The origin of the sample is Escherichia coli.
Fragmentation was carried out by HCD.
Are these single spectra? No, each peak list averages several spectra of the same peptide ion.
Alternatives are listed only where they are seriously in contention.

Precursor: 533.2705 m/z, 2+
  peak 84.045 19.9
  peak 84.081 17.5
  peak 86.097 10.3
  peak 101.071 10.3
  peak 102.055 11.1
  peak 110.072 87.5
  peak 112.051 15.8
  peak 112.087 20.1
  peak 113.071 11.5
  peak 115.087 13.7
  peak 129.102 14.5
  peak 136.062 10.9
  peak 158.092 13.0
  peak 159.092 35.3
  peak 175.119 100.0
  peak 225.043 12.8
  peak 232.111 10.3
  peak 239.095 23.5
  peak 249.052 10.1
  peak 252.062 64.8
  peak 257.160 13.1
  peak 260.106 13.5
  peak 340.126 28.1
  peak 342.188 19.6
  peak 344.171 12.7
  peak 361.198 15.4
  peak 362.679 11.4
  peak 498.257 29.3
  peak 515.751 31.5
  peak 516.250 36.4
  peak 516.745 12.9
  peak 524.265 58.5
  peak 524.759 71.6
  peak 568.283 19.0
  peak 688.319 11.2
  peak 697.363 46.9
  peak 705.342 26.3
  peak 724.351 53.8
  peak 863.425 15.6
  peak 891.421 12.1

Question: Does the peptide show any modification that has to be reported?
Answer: No.

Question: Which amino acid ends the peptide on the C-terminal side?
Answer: Residue: arginine (R).

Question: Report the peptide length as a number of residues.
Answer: Its length is 8 residues.

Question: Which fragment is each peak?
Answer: y1 +R (175.12), y2 +W (361.20), y3 +H (498.26), y5 +PE (724.35), y5++ (362.68), b3 +QGR (342.19), b5 +PE (568.28), b6 +H (705.34), b7 +W (891.42), y2-NH3 (344.17), y6-NH3 (863.43), b6-NH3 (688.32), a1 (101.07), a2 (158.09), precursor-H2O++ (524.27), precursor-NH3++ (524.76), imm(E-H2O) (84.05), imm(E) (102.06), imm(H) (110.07), imm(R-NH3) (112.09), imm(W) (159.09)

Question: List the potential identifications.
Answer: QGRPEHWR
Confidence in the match: near certain

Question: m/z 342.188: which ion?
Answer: For m/z 342.188, the assignment is b3: the first 3 residues (QGR), charge 1+.

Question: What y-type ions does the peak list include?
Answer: y1, y2, y3 and y5.